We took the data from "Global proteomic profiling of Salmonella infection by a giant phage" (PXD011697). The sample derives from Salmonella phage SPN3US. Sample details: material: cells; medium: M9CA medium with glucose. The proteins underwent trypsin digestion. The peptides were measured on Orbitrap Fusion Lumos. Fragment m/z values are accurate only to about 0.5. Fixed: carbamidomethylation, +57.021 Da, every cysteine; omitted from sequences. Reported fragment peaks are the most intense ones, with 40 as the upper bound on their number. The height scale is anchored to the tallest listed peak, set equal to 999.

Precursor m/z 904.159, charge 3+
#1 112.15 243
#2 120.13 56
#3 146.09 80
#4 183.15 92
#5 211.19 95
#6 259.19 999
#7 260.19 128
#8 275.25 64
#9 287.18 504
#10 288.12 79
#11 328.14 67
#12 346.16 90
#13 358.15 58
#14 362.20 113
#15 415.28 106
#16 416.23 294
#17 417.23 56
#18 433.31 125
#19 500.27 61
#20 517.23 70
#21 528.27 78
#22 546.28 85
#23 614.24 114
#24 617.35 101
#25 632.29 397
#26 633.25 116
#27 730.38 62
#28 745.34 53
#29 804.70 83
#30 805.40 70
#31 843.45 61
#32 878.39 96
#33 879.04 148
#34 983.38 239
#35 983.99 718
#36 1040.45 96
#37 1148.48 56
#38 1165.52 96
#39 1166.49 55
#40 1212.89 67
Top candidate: [Delta:H(2)C(2)]-FLETDIPLFGICLGHQLLALASGAK [fairly high]
PTMs: an acetaldehyde adduct on the N-terminus
Calculated mass: 2709.4564 Da
Intensity explained: 78%
Bonds covered: 15 of 24
Interpreted peaks:
#1 112.15 243 <?>
#2 120.13 56 <immonium F>
#3 146.09 80 <a1+>
#4 183.15 92 <?>
#5 211.19 95 <?>
#6 259.19 999 <a2+>
#7 260.19 128 <?>
#8 275.25 64 <y3+>
#9 287.18 504 <b2+>
#10 288.12 79 <?>
#11 328.14 67 <?>
#12 346.16 90 <?>
#13 358.15 58 <?>
#14 362.20 113 <y4+>
#15 415.28 106 <y5-H2O+>
#16 416.23 294 <b3+>
#17 417.23 56 <b3+ M+1>
#18 433.31 125 <y5+>
#19 500.27 61 <b4-NH3+>
#20 517.23 70 <b4+>
#21 528.27 78 <y6-H2O+>
#22 546.28 85 <y6+>
#23 614.24 114 <b5-H2O+>
#24 617.35 101 <y7+>
#25 632.29 397 <b5+>
#26 633.25 116 <b5+ M+1>
#27 730.38 62 <y8+>
#28 745.34 53 <b6+>
#29 804.70 83 <y16++>
#30 805.40 70 <?>
#31 843.45 61 <y9+>
#32 878.39 96 <y17++>
#33 879.04 148 <?>
#34 983.38 239 <?>
#35 983.99 718 <y19++>
#36 1040.45 96 <y20++>
#37 1148.48 56 <?>
#38 1165.52 96 <y12+>
#39 1166.49 55 <y12+ M+1>
#40 1212.89 67 <y23++>